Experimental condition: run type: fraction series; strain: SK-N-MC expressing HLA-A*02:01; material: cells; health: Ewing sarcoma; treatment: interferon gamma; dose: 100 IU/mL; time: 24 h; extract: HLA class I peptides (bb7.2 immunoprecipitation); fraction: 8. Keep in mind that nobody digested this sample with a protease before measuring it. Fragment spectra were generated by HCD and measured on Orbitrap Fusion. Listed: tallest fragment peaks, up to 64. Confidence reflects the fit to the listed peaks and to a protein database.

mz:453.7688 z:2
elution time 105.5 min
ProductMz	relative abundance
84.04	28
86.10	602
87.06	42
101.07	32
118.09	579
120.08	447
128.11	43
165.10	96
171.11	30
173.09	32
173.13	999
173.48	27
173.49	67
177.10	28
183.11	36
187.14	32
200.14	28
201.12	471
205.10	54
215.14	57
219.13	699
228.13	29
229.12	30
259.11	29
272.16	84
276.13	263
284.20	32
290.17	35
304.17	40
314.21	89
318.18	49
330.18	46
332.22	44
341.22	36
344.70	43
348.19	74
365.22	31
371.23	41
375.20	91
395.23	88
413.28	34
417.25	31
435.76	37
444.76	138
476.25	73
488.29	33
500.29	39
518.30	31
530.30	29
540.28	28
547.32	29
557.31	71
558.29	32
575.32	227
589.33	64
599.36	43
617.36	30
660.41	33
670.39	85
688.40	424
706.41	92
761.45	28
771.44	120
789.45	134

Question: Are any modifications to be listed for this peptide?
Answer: Modifications to report: none.

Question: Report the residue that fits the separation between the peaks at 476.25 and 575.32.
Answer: Gap: 99.07 | Match: valine (V) | Residue mass: 99.07

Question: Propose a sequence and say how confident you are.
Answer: SLFQVLTV (fairly high, 85%); or anything else (very low, 15%)

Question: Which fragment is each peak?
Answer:
y1 118.09
y2 219.13
y3 332.22
y6 706.41
b2 201.12
b3 348.19
b4 476.25
b5 575.32
b6 688.40
b7 789.45
y3-H2O 314.21
y4-H2O 413.28
b2-H2O 183.11
b3-H2O 330.18
b5-H2O 557.31
b5-NH3 558.29
b6-H2O 670.39
b7-H2O 771.44
a2 173.13
a5 547.32
a6 660.41
a7 761.45
p-H2O²⁺ 444.76
int. LT-CO 187.14
int. QV-CO 200.14
int. LT 215.14
int. QV 228.13
int. FQ 276.13
int. QVL 341.22
int. FQV 375.20
int. LFQV 488.29
immonium Q-NH3 84.04
immonium L/I 86.10
immonium Q 101.07
immonium F 120.08

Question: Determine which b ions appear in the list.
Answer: b2, b3, b4, b5, b6 and b7.

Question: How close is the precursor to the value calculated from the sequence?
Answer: We calculate m/z 453.7684, so the error is +0.9 ppm.

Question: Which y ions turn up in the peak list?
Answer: y1, y2, y3 and y6.